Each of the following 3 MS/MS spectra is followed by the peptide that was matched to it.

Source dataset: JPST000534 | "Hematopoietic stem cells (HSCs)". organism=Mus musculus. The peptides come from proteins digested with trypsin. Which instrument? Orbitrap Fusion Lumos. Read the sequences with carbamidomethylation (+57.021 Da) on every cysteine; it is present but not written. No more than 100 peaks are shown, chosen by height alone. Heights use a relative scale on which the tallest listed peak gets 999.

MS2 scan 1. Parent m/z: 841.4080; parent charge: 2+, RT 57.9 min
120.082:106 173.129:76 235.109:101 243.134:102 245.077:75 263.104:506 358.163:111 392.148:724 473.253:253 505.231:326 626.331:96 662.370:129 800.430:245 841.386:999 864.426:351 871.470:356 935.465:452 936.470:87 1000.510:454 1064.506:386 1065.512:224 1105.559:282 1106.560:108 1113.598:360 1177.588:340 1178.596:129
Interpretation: FDEILEASDGIM[Oxidation]VAR
Confidence: secure, 99%
Theoretical neutral mass: 1680.8029 Da
Explained intensity: 75%
Bonds covered: 7 of 14
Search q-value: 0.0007
Identified fragments: 662.370 y6+, 864.426 y8+, 935.465 y9+, 1064.506 y10+, 1177.588 y11+, 263.104 b2+, 392.148 b3+, 505.231 b4+, 800.430 y8-CH4SO+, 871.470 y9-CH4SO+, 1000.510 y10-CH4SO+, 1113.598 y11-CH4SO+, 235.109 a2+, 243.134 int(EI), 245.077 int(DE), 358.163 int(DEI), 120.082 Imm-F, 936.470 y9+ isotope, 1065.512 y10+ isotope, 1178.596 y11+ isotope

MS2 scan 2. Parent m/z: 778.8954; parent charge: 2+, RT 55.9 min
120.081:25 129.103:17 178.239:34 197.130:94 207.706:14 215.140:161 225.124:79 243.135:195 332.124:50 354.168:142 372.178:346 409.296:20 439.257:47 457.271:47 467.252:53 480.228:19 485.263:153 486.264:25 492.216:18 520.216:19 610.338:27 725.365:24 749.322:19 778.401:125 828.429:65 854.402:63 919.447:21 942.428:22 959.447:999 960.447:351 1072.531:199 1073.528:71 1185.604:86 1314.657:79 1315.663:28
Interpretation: EIEIIPLQRDDES
Confidence: probable, 90%
Theoretical neutral mass: 1555.7730 Da
Explained intensity: 79%
Bonds covered: 4 of 12
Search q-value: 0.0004
Identified fragments: 959.447 y8+, 480.228 y8++, 1072.531 y9+, 1314.657 y11+, 243.135 b2+, 372.178 b3+, 485.263 b4+, 942.428 y8-NH3+, 225.124 b2-H2O+, 354.168 b3-H2O+, 467.252 b4-H2O+, 215.140 a2+, 725.365 int(PLQRDD), 486.264 b4+ isotope, 960.447 y8+ isotope, 1073.528 y9+ isotope, 1315.663 y11+ isotope

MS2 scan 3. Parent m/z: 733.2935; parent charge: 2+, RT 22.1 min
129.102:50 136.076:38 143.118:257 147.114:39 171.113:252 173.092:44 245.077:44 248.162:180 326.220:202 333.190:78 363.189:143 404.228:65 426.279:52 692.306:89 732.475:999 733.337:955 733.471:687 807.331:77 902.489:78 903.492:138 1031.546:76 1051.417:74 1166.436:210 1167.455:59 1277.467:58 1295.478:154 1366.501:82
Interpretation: VAEDDEDDDVDTK
Confidence: secure, 99%
Theoretical neutral mass: 1464.5740 Da
Explained intensity: 33%
Bonds covered: 9 of 12
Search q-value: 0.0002
Identified fragments: 147.114 y1+, 248.162 y2+, 363.189 y3+, 692.306 y6+, 807.331 y7+, 1051.417 y9+, 1166.436 y10+, 1295.478 y11+, 1366.501 y12+, 171.113 b2+, 129.102 y1-H2O+, 1277.467 y11-H2O+, 143.118 a2+, 245.077 int(ED)